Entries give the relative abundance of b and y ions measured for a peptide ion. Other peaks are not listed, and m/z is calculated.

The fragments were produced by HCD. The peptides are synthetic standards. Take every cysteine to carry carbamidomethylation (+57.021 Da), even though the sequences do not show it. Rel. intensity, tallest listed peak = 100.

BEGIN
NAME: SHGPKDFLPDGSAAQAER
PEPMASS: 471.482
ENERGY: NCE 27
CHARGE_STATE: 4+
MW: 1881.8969
MZ  norm. int.  ion
503.257  100  y4
375.199  98  y3
574.294  55  y5
619.794  51  b12 2+
655.312  40  b13 2+
882.447  33  b8
576.278  27  b11 2+
441.727  22  b8 2+
225.098  20  b2
304.162  19  y2
175.119  19  y1
645.331  16  y6
690.831  13  b14 2+
501.236  12  y10 2+
287.651  11  y5 2+
252.132  10  y4 2+
547.767  7  b10 2+
490.253  6  b9 2+
789.385  4  y8
769.363  3  b7
622.294  3  b6
323.169  3  y6 2+
282.120  3  b3
188.103  3  y3 2+
385.185  3  b7 2+
904.412  3  y9
732.363  2  y7
507.267  2  b5
311.651  2  b6 2+
754.860  2  b15 2+
502.251  1  y14 3+
1151.548  1  b11
395.196  1  y8 2+
327.171  1  b9 3+
413.532  1  b12 3+
END

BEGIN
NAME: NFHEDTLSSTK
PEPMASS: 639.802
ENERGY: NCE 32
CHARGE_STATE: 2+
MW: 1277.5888
MZ  norm. int.  ion
509.246  100  y9 2+
880.426  45  y8
1017.485  37  y9
751.383  20  y7
399.178  18  b3
248.160  18  y2
147.113  16  y1
422.225  16  y4
582.780  16  y10 2+
636.356  11  y6
335.193  11  y3
528.220  6  b4
744.295  6  b6
262.119  5  b2
857.379  4  b7
643.247  4  b5
944.411  3  b8
535.309  3  y5
END

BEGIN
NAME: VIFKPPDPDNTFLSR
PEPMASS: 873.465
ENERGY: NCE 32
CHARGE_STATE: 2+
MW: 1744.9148
MZ  norm. int.  ion
1258.606  100  y11
949.474  85  y8
629.807  72  y11 2+
213.160  44  b2
1161.553  19  y10
737.394  18  y6
693.854  8  y12 2+
360.228  8  b3
1064.501  5  y9
585.376  5  b5
175.119  4  y1
797.456  4  b7
581.280  4  y10 2+
852.421  3  y7
END

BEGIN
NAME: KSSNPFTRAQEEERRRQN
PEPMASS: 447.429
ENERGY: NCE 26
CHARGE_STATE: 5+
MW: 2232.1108
MZ  norm. int.  ion
606.306  100  b15 3+
606.310  100  y14 3+
524.937  40  y12 3+
644.325  34  y15 3+
573.959  24  y13 3+
286.827  24  y6 3+
243.812  11  y5 3+
417.209  10  b4
688.334  9  b12 2+
514.262  8  b5
329.841  8  y7 3+
673.335  8  y16 3+
287.164  7  y4 2+
494.258  4  y7 2+
429.736  3  y6 2+
623.812  3  b11 2+
365.215  3  y5 2+
303.166  2  b3
752.855  2  b13 2+
133.061  2  y1
559.291  2  b10 2+
491.254  1  y11 3+
216.134  1  b2
END

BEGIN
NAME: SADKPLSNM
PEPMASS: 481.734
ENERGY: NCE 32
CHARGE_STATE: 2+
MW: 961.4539
MZ  norm. int.  ion
159.076  100  b2
150.058  92  y1
561.270  61  y5
804.392  44  y7
612.335  27  b6
274.103  26  b3
699.367  25  b7
264.101  19  y2
813.410  18  b8
402.198  18  b4
689.365  16  y6
499.251  10  b5
875.429  9  y8
351.133  8  y3
END

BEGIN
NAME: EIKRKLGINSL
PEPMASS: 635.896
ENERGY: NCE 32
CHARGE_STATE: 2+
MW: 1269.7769
MZ  norm. int.  ion
526.832  100  b9 2+
570.348  70  b10 2+
527.330  54  b4
938.615  51  b8
768.509  46  b6
514.832  41  y9 2+
571.374  37  y10 2+
219.134  36  y2
333.177  29  y3
469.811  28  b8 2+
132.102  22  y1
END

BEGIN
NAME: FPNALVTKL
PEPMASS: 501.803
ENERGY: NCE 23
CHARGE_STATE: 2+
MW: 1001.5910
MZ  norm. int.  ion
428.269  100  y8 2+
758.477  30  y7
855.530  16  y8
743.409  15  b7
642.361  13  b6
245.128  13  b2
573.397  12  y5
460.313  11  y4
361.245  10  y3
260.197  9  y2
644.434  8  y6
543.293  8  b5
430.208  8  b4
436.255  7  b8 2+
132.102  7  y1
871.504  6  b8
359.171  4  b3
379.742  4  y7 2+
END

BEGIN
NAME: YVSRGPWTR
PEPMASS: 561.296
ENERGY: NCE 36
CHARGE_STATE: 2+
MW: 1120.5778
MZ  norm. int.  ion
175.119  100  y1
616.320  67  y5
263.139  33  b2
559.299  26  y4
947.473  21  b8
506.272  20  b4
846.426  20  b7
563.294  10  b5
430.230  9  y7 2+
479.764  9  y8 2+
276.167  6  y2
859.453  4  y7
660.346  3  b6
386.714  3  y6 2+
END

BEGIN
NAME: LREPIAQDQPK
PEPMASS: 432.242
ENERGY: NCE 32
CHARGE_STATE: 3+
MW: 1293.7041
MZ  norm. int.  ion
496.288  100  b4
686.347  67  y6
244.166  59  y2
399.235  58  b3
609.372  48  b5
487.251  31  y4
615.310  30  y5
248.648  23  b4 2+
680.409  14  b6
270.192  13  b2
372.224  8  y3
147.113  8  y1
200.121  5  b3 2+
308.158  2  y5 2+
340.708  2  b6 2+
799.431  2  y7
343.677  2  y6 2+
923.495  1  b8
305.190  1  b5 2+
END

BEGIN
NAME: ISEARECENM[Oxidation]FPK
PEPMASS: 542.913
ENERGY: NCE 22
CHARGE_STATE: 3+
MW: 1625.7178
MZ  norm. int.  ion
757.324  100  y12 2+
713.808  48  y11 2+
649.287  9  y10 2+
201.123  8  b2
613.768  2  y9 2+
244.166  1  y2
652.312  1  y5
781.355  1  y6
488.214  1  b8 2+
618.753  1  b10 2+
423.692  1  b7 2+
545.235  1  b9 2+
330.166  1  b3
391.234  1  y3
538.269  1  y4
279.156  1  b5 2+
692.287  1  b11 2+
401.203  1  b4
147.113  1  y1
END

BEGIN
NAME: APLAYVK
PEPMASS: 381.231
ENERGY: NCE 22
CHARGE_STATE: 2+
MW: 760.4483
MZ  norm. int.  ion
345.713  100  y6 2+
593.366  28  y5
480.282  11  y4
690.419  11  y6
169.097  9  b2
147.113  3  y1
409.245  3  y3
282.181  2  b3
246.181  2  y2
297.186  1  y5 2+
353.218  1  b4
615.350  1  b6
516.282  1  b5
END

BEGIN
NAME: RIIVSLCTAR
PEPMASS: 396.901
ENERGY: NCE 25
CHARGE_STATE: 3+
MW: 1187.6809
MZ  norm. int.  ion
507.234  100  y4
569.377  57  b5
347.204  37  y3
383.277  34  b3
482.345  32  b4
682.461  18  b6
620.318  18  y5
707.350  17  y6
254.121  12  y4 2+
175.119  10  y1
246.156  9  y2
310.663  6  y5 2+
270.192  4  b2
285.192  3  b5 2+
354.179  1  y6 2+
516.797  1  y9 2+
806.419  1  y7
460.255  1  y8 2+
241.676  1  b4 2+
174.106  1  y3 2+
END

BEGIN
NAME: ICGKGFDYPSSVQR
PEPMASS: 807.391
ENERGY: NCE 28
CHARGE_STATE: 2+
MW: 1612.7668
MZ  norm. int.  ion
1155.543  100  y10
750.849  82  y13 2+
836.426  75  y7
673.363  70  y6
670.833  51  y12 2+
274.122  43  b2
1340.659  34  y12
778.355  33  b7
951.453  31  y8
642.323  25  y11 2+
1098.521  22  y9
459.238  17  b4
941.419  17  b8
663.328  17  b6
516.260  13  b5
175.119  12  y1
576.310  9  y5
331.143  9  b3
303.178  5  y2
1283.638  4  y11
489.278  4  y4
402.246  4  y3
1439.662  3  b13
1125.503  3  b10
1311.604  3  b12
END